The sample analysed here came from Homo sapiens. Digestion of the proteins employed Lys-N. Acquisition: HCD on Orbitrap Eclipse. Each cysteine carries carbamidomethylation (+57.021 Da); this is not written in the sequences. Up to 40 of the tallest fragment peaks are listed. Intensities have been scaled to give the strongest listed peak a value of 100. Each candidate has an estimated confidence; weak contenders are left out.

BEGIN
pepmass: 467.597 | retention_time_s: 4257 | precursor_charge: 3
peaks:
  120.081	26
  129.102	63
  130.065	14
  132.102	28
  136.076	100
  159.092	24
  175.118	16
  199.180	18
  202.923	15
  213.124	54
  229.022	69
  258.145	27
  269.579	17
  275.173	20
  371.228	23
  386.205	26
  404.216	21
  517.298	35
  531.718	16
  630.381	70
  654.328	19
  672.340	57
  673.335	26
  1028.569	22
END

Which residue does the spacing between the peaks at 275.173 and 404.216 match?
Delta = 129.043; match: glutamate (E) (residue mass 129.043).

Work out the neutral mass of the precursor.
1399.769 Da, which is the difference m/z − 1.00728 multiplied by 3.

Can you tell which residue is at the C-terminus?
K, that is, lysine.

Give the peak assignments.
275.173: y2, 404.216: y3, 517.298: y4, 630.381: y5, 258.145: b2, 371.228: b3, 672.340: b5, 386.205: b6(2+), 129.102: y1-H2O, 654.328: b5-H2O, 159.092: immonium W

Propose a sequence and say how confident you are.
KEIDWVLLEQK
ID confidence: confident

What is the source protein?
Protein kinase C epsilon type (PRKCE, Q02156), residues 669 to 679.